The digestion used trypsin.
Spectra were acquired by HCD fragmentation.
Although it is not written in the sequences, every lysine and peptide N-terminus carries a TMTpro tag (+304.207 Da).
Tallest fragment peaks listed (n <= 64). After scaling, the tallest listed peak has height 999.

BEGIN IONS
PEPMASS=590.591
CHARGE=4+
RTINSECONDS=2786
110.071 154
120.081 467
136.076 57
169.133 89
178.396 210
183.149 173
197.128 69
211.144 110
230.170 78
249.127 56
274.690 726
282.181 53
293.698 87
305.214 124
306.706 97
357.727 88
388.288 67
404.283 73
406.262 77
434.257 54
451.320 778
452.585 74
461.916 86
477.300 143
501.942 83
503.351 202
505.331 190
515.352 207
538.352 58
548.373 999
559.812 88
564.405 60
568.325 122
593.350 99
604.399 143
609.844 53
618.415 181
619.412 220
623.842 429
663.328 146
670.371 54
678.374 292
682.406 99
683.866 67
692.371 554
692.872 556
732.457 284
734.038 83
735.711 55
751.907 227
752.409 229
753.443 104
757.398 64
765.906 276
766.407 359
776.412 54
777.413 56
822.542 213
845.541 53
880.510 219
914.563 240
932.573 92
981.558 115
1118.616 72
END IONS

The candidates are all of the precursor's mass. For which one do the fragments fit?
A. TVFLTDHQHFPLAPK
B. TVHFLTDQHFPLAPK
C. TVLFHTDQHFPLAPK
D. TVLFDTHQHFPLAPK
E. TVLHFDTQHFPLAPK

TVLFDTHQHFPLAPK, candidate D. Tally of matched b and y ions: 13 for A, 12 for B, 13 for C, 15 for D and 13 for E.

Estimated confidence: 99%
Ion assignments:
immonium H: 110.071
immonium F: 120.081
int. PL-CO: 183.149
int. PL: 211.144
y2^2+: 274.690
int. PLA: 282.181
tag ion: 305.214
b1: 406.262
y1: 451.320
b9^3+: 461.916
b2: 505.331
y2: 548.373
b7^2+: 559.812
b3: 618.415
y3: 619.412
b8^2+: 623.842
b9^2+: 692.371
b9^2+ 13C: 692.872
b10-NH3^2+: 757.398
b10^2+: 765.906
b10^2+ 13C: 766.407
b5: 880.510
b6: 981.558
b7: 1118.616